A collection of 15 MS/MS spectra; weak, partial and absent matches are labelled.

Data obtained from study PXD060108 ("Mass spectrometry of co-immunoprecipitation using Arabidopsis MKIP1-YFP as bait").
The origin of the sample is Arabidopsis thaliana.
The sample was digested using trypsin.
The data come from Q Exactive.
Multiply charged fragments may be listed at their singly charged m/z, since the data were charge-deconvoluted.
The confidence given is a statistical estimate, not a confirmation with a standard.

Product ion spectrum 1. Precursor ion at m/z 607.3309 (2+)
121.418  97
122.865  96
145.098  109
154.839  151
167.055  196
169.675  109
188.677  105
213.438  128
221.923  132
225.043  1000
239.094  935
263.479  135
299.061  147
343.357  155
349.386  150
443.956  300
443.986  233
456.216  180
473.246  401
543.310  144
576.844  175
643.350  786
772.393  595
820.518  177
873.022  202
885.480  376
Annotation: 643.35 y6; 772.39 y7; 473.25 y4; 885.48 y8; 456.22 y4-NH3
Leading candidate: LSQLEGLPSNR (0.90)

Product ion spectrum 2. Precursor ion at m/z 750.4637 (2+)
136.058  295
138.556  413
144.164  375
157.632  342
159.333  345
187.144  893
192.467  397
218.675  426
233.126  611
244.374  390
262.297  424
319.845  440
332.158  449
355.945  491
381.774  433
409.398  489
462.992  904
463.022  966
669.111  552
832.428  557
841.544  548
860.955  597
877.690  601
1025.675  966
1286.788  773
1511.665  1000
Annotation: 1025.68 y10; 187.14 a2; 841.54 y8
Leading candidate: TIPYALLLQVAGLK (0.60)

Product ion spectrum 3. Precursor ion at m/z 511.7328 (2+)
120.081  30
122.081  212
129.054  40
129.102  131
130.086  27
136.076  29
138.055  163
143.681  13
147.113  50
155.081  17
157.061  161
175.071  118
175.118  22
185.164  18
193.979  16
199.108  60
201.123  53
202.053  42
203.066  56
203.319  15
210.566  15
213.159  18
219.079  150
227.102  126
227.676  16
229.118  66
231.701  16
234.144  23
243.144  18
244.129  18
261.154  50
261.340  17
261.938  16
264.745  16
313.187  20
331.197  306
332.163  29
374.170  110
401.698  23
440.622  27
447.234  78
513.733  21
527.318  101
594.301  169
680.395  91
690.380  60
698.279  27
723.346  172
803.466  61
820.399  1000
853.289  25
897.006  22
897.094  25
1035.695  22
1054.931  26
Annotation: 820.40 y6; 723.35 y5; 594.30 y4; 129.10 y1-H2O; 227.10 int. PE; 175.07 a2; 374.17 int. PEF; 447.23 y3; 199.11 int. PE-CO; 203.07 b2; 147.11 y1; 261.15 y2; 120.08 imm. F; 130.09 y1-NH3; 401.70 y6-H2O^2; 243.14 y2-H2O; 244.13 y2-NH3
Leading candidate: SDPEFWNK (0.99)

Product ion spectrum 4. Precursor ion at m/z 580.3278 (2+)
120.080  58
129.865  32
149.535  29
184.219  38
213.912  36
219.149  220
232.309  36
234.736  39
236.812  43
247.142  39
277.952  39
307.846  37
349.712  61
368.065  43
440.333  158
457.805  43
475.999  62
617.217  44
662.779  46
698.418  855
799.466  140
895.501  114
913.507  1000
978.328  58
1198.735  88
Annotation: 913.51 y8; 698.42 y6; 219.15 a2; 799.47 y7; 895.50 y8-H2O; 349.71 y6^2; 120.08 imm. F; 247.14 b2
Leading candidate: FVNTPAIIER (0.90)

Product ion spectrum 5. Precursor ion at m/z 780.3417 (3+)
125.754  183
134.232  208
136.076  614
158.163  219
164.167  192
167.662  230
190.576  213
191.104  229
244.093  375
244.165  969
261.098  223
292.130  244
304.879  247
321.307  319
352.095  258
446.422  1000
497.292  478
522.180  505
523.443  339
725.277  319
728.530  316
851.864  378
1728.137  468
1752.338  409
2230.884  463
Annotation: 244.17 y2; 136.08 imm. Y; 522.18 b4; 244.09 b2
Leading candidate: DQYDPTSALYQYDYWGEPK (0.60)

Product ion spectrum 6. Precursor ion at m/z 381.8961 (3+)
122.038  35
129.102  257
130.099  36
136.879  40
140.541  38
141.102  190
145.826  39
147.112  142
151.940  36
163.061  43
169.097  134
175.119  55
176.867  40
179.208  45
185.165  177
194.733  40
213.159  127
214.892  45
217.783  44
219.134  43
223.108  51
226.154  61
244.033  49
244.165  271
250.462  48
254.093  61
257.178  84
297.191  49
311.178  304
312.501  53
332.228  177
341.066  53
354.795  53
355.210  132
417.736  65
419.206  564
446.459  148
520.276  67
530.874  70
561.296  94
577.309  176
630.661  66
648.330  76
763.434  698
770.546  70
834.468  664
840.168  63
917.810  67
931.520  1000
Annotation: 931.52 y10; 763.43 y8; 834.47 y9; 311.18 y10^3; 129.10 y1-H2O; 141.10 int. PA-CO; 185.17 a2; 332.23 y3; 147.11 y1; 169.10 int. PA; 213.16 b2; 417.74 y9^2
Leading candidate: VIPAGSSSIGKK (0.90)

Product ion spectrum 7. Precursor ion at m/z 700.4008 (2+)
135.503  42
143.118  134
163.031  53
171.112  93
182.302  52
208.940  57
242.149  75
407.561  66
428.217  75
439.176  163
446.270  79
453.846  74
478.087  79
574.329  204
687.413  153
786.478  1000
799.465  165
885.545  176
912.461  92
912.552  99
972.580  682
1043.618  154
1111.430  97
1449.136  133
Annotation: 786.48 y7; 972.58 y9; 574.33 y5; 885.55 y8; 1043.62 y10; 687.41 y6; 143.12 a2; 171.11 b2; 446.27 y4; 428.22 b5; 242.15 b3
Leading candidate: GIADASVVIQSAIR (0.99)

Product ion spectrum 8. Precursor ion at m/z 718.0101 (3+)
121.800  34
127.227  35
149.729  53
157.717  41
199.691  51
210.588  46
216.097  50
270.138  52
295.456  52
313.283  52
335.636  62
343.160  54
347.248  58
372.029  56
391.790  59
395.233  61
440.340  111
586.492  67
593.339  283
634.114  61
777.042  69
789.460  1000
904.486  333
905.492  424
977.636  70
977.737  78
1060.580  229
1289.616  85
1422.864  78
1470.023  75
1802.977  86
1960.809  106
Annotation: 789.46 y7; 904.49 y8; 593.34 y5; 1060.58 y10; 395.23 y7^2; 343.16 int. AGVD; 216.10 b2
Leading candidate: SQSQSTSDAEAGVDPVGFLTR (0.90)

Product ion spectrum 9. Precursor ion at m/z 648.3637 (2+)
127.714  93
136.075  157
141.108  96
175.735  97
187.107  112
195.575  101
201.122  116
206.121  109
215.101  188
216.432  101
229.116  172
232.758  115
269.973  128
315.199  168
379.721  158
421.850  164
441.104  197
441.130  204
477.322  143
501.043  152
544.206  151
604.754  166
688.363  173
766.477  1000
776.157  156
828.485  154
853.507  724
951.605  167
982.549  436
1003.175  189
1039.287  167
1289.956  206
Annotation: 766.48 y8; 853.51 y9; 982.55 y10; 215.10 b2; 229.12 int. VE; 315.20 y3; 201.12 y2-NH3; 187.11 a2
Leading candidate: VDVESPAVLAPAK (0.90)

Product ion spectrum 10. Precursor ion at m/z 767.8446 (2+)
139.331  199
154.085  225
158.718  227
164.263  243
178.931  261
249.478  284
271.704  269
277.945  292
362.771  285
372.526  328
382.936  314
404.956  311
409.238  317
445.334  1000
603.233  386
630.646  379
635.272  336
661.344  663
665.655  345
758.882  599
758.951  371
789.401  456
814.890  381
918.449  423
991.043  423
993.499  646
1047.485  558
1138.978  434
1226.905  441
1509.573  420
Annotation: 661.34 y5; 1047.49 y8; 789.40 y6; 918.45 y7
Leading candidate: ETEQEEQNIMQR (0.90)

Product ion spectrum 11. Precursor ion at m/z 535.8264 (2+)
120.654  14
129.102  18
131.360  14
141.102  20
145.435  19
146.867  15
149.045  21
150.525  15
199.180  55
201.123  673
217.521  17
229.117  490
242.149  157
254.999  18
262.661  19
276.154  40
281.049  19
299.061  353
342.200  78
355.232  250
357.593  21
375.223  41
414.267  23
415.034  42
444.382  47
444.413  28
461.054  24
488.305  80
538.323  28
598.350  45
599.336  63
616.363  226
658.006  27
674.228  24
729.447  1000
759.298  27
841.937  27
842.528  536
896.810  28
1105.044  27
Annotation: 729.45 y6; 201.12 a2; 842.53 y7; 229.12 b2; 355.23 int. ILQ; 616.36 y5; 242.15 int. LQ; 488.31 y4; 342.20 b3; 599.34 y5-NH3; 598.35 y5-H2O; 375.22 y3; 276.15 y2; 129.10 y1-H2O
Leading candidate: DLILQLVEK (0.99)

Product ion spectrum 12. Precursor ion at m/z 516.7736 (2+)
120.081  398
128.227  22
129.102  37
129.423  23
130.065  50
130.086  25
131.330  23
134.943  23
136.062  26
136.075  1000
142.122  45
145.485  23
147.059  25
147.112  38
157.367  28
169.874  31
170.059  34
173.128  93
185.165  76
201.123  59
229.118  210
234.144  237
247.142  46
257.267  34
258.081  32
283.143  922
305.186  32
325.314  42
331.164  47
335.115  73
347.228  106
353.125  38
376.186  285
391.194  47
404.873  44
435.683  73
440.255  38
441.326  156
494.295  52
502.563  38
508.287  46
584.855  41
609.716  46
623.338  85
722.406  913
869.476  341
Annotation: 136.08 imm. Y; 283.14 a2; 722.41 y6; 120.08 imm. F; 869.48 y7; 376.19 int. FVE; 234.14 y2; 229.12 int. VE; 347.23 y3; 173.13 int. IS-CO; 623.34 y5; 201.12 int. IS; 494.30 y4; 247.14 int. FV; 147.11 y1; 129.10 y1-H2O; 130.09 y1-NH3
Leading candidate: YFVEFISK (0.99)

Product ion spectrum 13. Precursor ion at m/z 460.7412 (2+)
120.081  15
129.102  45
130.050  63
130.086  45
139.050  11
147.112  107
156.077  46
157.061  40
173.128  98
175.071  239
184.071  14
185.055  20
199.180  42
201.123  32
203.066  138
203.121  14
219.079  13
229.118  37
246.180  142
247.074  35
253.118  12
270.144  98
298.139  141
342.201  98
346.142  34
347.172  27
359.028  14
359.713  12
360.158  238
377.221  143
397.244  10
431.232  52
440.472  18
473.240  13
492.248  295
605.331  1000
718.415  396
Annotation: 605.33 y5; 718.42 y6; 492.25 y4; 175.07 a2; 360.16 int. LDM; 377.22 y3; 246.18 y2; 298.14 b3-H2O; 203.07 b2; 147.11 y1; 173.13 int. SI-CO; 342.20 int. ILD; 130.09 y1-NH3; 129.10 y1-H2O; 229.12 int. LD; 247.07 int. DM; 346.14 int. DMV; 201.12 int. SI; 185.06 b2-H2O; 473.24 int. ILDM; 219.08 int. DM-CO; 359.71 y6^2
Leading candidate: DSILDMVK (0.99)

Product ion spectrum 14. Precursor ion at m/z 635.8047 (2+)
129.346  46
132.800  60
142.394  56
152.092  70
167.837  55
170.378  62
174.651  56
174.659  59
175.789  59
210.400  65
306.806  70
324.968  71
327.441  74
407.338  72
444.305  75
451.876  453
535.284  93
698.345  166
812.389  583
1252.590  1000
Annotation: 812.39 y7; 698.35 y6; 535.28 y5
Leading candidate: QSSGVNYSVSSR (0.90)

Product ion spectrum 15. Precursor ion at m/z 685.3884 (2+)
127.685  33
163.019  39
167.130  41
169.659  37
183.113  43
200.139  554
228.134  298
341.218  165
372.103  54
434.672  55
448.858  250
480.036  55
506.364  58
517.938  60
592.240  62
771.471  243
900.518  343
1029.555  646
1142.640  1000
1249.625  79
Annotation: 1142.64 y9; 1029.56 y8; 200.14 a2; 900.52 y7; 228.13 b2; 771.47 y6; 341.22 b3
Leading candidate: NLLEEIQELLR (0.90)